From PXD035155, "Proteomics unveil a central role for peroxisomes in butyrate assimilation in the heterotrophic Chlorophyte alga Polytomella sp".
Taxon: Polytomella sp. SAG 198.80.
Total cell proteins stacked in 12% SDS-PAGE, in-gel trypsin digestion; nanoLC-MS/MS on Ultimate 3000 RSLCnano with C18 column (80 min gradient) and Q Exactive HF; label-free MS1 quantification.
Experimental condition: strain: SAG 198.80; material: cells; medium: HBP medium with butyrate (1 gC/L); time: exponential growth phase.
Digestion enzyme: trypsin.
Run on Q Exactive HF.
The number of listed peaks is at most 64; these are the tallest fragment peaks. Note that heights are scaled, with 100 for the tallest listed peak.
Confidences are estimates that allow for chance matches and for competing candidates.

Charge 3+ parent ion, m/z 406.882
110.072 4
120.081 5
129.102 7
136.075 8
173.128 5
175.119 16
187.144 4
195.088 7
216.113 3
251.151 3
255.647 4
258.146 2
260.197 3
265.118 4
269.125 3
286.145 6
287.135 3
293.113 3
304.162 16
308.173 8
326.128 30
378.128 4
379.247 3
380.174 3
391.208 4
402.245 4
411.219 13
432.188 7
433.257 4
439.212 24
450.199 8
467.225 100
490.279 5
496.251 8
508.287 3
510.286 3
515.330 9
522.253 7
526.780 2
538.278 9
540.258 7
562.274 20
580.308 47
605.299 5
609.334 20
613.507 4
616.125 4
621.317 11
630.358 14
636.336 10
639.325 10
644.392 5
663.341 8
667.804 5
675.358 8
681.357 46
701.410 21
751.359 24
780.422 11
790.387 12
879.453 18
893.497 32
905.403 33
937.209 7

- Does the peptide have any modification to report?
  Nope.

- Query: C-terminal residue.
  Arginine, R.

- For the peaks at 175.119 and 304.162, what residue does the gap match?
  The interval measures 129.043 and matches glutamate (E), residue mass 129.043.

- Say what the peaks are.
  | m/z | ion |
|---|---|
| 175.119 | y1 |
| 304.162 | y2 |
| 467.225 | y3 |
| 580.308 | y4 |
| 681.357 | y5 |
| 780.422 | y6 |
| 326.128 | b3 |
| 439.212 | b4 |
| 538.278 | b5 |
| 639.325 | b6 |
| 287.135 | y2-NH3 |
| 450.199 | y3-NH3 |
| 663.341 | y5-H2O |
| 621.317 | b6-H2O |
| 411.219 | a4 |
| 510.286 | a5 |
| 195.088 | internal GH |
| 251.151 | internal HL |
| 265.118 | internal YE-CO |
| 293.113 | internal YE |
| 308.173 | internal GHL |
| 110.072 | imm H |
| 136.075 | imm Y |

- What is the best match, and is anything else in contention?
  MGHLVTLYER
Reliability: almost certain

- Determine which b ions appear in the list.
  b3, b4, b5 and b6.

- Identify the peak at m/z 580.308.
  The annotation at m/z 580.308 is y4, which stands for the last 4 residues (LYER), charge 1+.